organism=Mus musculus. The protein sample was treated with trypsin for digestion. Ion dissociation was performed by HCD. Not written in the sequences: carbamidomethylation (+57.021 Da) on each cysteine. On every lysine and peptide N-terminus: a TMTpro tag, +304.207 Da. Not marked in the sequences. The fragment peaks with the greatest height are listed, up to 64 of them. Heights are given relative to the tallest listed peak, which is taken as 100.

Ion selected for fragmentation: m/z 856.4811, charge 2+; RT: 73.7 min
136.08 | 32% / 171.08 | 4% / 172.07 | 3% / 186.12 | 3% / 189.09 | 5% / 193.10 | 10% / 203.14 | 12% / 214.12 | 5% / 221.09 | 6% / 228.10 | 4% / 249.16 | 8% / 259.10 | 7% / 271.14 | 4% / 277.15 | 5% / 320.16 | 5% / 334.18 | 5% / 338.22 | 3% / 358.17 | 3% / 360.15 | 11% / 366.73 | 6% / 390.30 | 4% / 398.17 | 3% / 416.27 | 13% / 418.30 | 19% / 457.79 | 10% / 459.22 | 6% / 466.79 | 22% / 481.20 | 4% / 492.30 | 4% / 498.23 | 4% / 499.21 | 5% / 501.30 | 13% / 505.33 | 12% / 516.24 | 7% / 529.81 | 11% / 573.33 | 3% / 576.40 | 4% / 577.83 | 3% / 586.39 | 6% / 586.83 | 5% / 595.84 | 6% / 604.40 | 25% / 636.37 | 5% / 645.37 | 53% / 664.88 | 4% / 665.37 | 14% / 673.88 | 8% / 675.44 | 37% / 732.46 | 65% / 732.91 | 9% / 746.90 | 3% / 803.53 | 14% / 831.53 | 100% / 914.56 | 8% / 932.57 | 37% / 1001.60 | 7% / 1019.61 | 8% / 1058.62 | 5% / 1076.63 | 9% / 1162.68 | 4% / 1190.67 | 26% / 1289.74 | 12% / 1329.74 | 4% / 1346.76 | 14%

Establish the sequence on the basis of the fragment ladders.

The precursor ion at m/z 856.4811 carries charge 2+, so its neutral mass is 1710.948 Da.

b series, reading in from the N-terminus, initial value a proton (1.007):
b1 418.30: +417.29 = L/I with the terminal +304.21
b2 505.33: +87.03 = S
b3 604.40: +99.07 = V
b4 675.44: +71.04 = A
b5 732.46: +57.02 = G
b6 831.53: +99.07 = V
b7 932.57: +101.04 = T
b8 1019.61: +87.04 = S
b9 1076.63: +57.02 = G
b10 1190.67: +114.04 = N
b11 1289.74: +99.07 = V
b12 1346.76: +57.02 = G
Difference between MH+ less water and the last b ion: 347.18 = a stretch that the mass alone does not identify

So far the sequence reads LSVAGVTSGNVG<gap 347.18>, with masses in place of the unread parts. Any L could be I.

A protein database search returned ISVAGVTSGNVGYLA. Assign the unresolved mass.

Gap 347.18 -> YLA (347.185)
Its calculated mass is 1710.948 Da, and the precursor gives 1710.948.

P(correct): 0.99
Explained peaks:
831.53 b6
732.46 b5
675.44 b4
932.57 b7
136.08 imm Y
1190.67 b10
604.40 b3
418.30 b1
1346.76 b12
803.53 a6
505.33 b2
1289.74 b11
203.14 y2
360.15 internal-TSGN
193.10 internal-GY-CO
1076.63 b9
1019.61 b8
914.56 b7-H2O
249.16 internal-YL-CO
1001.60 b8-H2O
259.10 internal-SGN
221.09 internal-GY
586.39 b3-H2O
1058.62 b9-H2O
334.18 internal-GYL
214.12 internal-NV
189.09 internal-TS
277.15 internal-YL
320.16 internal-VGY
390.30 a1
271.14 internal-GNV
576.40 a3
1329.74 b12-NH3
171.08 internal-TS-H2O
1162.68 a10
186.12 internal-NV-CO
358.17 internal-SGNV
172.07 internal-GN